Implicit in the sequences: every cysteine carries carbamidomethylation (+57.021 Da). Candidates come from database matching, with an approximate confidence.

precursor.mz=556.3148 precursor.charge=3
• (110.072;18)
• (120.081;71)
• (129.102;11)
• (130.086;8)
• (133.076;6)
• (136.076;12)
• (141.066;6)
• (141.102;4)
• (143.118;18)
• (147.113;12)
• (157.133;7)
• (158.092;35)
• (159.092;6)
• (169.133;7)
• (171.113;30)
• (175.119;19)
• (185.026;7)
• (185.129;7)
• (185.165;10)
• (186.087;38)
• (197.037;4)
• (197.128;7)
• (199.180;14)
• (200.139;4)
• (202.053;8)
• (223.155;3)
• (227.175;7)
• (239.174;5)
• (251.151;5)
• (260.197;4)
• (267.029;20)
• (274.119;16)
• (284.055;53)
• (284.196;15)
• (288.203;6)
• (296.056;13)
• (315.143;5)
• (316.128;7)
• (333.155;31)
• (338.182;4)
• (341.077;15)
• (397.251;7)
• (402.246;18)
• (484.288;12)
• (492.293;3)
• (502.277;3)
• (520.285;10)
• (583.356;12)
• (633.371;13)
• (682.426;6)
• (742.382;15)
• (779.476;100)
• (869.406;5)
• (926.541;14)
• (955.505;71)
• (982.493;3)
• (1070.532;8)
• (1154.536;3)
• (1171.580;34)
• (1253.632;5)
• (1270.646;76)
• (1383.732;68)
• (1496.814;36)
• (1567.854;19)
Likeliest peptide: VAIIVTDGRPQDNIR [99%]
Modifications: none; Elemental formula: C71H123N23O23; Calculated monoisotopic mass: 1665.9162 Da; Intensity explained: 45%; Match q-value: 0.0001; Organism: Danio rerio
Fragment ions: 143.118 = a2, 157.133 = internal-AI-CO, 158.092 = y1-NH3, 171.113 = b2, 175.119 = y1, 185.129 = internal-AI, 199.180 = internal-II-CO, 227.175 = internal-II, 284.196 = b3, 288.203 = y2, 402.246 = y3, 742.382 = y6, 955.505 = y8, 1070.532 = y9, 1171.580 = y10, 1253.632 = y11-NH3, 1270.646 = y11, 1383.732 = y12, 1496.814 = y13, 1567.854 = y14

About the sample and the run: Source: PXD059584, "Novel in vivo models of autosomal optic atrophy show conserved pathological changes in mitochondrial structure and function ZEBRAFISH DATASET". Sample source (organism): Danio rerio. Conditions of this sample: material: larval heads. enzyme=trypsin. Measurements were performed with Q Exactive as the instrument. Note that fragments of known charge are reported as if singly charged.